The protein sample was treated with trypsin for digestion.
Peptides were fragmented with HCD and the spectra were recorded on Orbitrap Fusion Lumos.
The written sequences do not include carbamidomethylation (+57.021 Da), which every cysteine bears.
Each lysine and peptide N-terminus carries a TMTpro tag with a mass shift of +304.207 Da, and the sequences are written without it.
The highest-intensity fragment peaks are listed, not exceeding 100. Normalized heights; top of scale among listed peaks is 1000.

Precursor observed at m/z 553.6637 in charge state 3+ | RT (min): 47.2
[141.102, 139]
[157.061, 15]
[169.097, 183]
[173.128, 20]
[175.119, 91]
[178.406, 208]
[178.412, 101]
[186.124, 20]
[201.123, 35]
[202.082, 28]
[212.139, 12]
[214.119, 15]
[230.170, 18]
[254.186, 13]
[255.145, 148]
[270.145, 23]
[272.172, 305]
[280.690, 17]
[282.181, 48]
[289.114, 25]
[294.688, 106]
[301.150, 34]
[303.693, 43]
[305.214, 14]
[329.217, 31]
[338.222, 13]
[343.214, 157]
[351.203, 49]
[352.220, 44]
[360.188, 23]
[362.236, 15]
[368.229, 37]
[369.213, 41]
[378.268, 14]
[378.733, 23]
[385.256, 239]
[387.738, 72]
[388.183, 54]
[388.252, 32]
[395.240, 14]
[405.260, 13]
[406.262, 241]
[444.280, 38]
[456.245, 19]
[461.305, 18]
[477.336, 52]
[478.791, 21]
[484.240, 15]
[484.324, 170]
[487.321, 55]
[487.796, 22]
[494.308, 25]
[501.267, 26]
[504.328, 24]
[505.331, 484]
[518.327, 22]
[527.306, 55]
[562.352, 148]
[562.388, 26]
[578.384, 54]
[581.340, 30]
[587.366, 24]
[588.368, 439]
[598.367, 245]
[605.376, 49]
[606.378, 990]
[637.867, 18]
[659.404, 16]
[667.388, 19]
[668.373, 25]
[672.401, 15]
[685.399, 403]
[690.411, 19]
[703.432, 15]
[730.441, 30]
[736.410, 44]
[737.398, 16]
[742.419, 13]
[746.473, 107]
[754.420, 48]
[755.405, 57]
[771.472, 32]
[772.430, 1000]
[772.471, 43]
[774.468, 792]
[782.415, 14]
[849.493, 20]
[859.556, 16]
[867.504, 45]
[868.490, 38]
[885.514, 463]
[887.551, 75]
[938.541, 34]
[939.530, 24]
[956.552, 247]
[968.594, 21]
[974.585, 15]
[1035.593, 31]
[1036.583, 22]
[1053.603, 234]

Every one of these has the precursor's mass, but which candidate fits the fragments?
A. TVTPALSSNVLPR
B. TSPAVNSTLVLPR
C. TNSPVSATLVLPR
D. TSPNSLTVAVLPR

Selected: A, TVTPALSSNVLPR. Counting the matched b and y ions gives 18 for A, 5 for B, 5 for C and 5 for D.

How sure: secure, 99%
Fragment annotation: 141.10 is int(PA-CO) | 169.10 is int(PA) | 173.13 is int(VT-CO) | 175.12 is y1 | 186.12 is int(NV-CO) | 201.12 is int(VT) | 202.08 is int(SN) | 214.12 is int(NV) | 255.15 is y2-NH3 | 270.15 is int(TPA) | 272.17 is y2 | 282.18 is int(PAL) | 289.11 is int(SSN) | 301.15 is int(SNV) | 305.21 is whole tag | 368.23 is y3-NH3 | 369.21 is int(VTPA) | 378.27 is a1 | 385.26 is y3 | 388.18 is int(SSNV) | 406.26 is b1 | 456.25 is int(PALSS) | 477.34 is a2 | 484.32 is y4 | 487.32 is b2-H2O | 505.33 is b2 | 527.31 is y10++ | 578.38 is a3 | 581.34 is y5-NH3 | 588.37 is b3-H2O | 598.37 is y5 | 606.38 is b3 | 667.39 is y6-H2O | 668.37 is y6-NH3 | 685.40 is y6 | 703.43 is b4 | 746.47 is a5 | 754.42 is y7-H2O | 755.41 is y7-NH3 | 772.43 is y7 | 774.47 is b5 | 859.56 is a6 | 867.50 is y8-H2O | 868.49 is y8-NH3 | 885.51 is y8 | 887.55 is b6 | 938.54 is y9-H2O | 939.53 is y9-NH3 | 956.55 is y9 | 974.59 is b7 | 1035.59 is y10-H2O | 1036.58 is y10-NH3 | 1053.60 is y10